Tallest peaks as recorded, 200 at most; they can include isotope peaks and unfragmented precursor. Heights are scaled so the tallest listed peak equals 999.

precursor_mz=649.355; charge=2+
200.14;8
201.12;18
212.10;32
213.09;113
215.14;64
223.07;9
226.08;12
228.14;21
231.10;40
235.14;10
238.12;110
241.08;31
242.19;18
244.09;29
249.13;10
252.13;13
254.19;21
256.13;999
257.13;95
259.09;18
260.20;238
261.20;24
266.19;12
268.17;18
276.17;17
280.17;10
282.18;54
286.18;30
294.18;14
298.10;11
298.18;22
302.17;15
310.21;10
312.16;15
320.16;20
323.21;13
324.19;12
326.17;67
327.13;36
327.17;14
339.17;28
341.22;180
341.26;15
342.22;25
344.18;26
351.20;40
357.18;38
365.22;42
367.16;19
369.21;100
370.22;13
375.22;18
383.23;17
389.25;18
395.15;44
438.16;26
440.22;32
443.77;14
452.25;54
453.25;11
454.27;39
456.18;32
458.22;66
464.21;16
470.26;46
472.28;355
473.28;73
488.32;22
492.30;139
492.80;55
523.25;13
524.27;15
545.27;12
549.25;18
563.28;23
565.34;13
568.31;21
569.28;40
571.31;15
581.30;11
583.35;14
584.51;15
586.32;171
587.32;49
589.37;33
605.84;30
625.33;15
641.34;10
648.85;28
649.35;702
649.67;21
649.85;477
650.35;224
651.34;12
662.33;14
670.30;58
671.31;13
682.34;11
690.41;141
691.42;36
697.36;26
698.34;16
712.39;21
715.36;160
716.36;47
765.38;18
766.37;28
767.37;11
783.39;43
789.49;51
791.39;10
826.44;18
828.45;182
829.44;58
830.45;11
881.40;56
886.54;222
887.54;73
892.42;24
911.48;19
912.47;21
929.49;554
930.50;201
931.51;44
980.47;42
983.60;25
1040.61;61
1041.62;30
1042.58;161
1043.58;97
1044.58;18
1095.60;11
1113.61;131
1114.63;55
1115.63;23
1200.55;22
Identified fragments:
- int IT, 215.14
- b3-H2O+, 238.12
- b3+, 256.13
- y2+, 260.20
- int PAI, 282.18
- int PDI, 326.17
- int NPD, 327.13
- int PDI isotope, 327.17
- int LEN-H2O, 339.17
- a4+, 341.22
- a4+ isotope, 342.22
- int TLE, 344.18
- b4-H2O+, 351.20
- int LEN, 357.18
- b4+, 369.21
- y3+, 375.22
- int PAIT, 383.23
- b5-H2O+, 452.25
- b5-H2O+ isotope, 453.25
- y4-H2O+, 454.27
- b5+, 470.26
- y4+, 472.28
- y4+ isotope, 473.28
- b6-H2O+, 565.34
- y5-H2O+, 568.31
- b6+, 583.35
- y5+, 586.32
- y5+ isotope, 587.32
- y11++, 605.84
- y6-H2O+, 697.36
- y6-NH3+, 698.34
- b7+, 712.39
- y6+, 715.36
- y6+ isotope, 716.36
- b8+, 826.44
- y7+, 828.45
- y8-H2O+, 911.48
- y8-NH3+, 912.47
- y8+, 929.49
- y8+ isotope, 930.50
- y8+ 2nd isotope, 931.51
- y9+, 1042.58
- y9+ isotope, 1043.58
- y9+ 2nd isotope, 1044.58
- y10-H2O+, 1095.60
- y10+, 1113.61
Best candidate: SPAITLENPDIK
Chance of being right: 0.99
Mods: none
Formula: C57H96N14O20
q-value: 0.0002
Protein match: NADH-cytochrome b5 reductase 3 (Cyb5r3, P20070)
Protein's organism: Rattus norvegicus
Peptide ends: one end was not made by the enzyme
Order not shown by the fragments: I11-K12

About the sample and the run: Sample species: Rattus norvegicus. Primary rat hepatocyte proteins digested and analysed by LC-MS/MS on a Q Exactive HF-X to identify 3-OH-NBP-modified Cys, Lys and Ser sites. Proteins were cut into peptides with trypsin. Acquisition instrument: Q Exactive HF-X.